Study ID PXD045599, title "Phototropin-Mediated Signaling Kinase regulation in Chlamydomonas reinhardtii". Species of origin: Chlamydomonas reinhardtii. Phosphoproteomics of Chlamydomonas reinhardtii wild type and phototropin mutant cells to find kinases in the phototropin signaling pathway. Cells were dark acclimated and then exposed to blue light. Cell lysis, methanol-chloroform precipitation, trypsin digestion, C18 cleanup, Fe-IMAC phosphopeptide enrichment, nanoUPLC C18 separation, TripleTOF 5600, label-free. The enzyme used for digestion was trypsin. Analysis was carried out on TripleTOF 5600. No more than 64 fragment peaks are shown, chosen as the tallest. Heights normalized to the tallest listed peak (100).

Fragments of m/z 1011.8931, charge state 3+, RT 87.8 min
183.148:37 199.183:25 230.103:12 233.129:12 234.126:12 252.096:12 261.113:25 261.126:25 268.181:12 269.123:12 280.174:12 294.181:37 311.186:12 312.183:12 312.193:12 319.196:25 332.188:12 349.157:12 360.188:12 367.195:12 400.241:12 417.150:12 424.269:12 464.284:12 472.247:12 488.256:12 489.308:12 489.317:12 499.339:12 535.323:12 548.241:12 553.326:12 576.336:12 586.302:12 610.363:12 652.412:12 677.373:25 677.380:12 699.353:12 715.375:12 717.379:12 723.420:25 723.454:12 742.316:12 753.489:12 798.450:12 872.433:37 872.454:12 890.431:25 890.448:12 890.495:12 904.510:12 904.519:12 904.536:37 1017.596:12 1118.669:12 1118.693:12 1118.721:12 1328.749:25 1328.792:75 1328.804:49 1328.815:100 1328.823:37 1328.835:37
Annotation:
319.196 y3+ +ATK
489.308 y5+ +AV
576.336 y6+ +S
677.380 y7+ +T
904.510 y10+ +GAV
1017.596 y11+ +L
1328.792 y14+ +PIT
890.431 b9+
872.433 b9-H2O+
199.183 a2+
294.181 int(PIT-H2O)
312.193 int(PIT)
Shortlist:
* LLM[Oxidation]DTAGTAPYVQGTAVPITLGAVTSAVATK	fairly confident
Modifications: oxidation on M3; Chemical formula: C134H225N33O44S; Matched intensity: 24%; Bonds covered: 8 of 30; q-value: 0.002; Precursor neutral mass: 3032.657 Da; Stretches of unproven order: L1-A9, P10-V17, P18-T20, G22-V24, A27-V28, A29-K31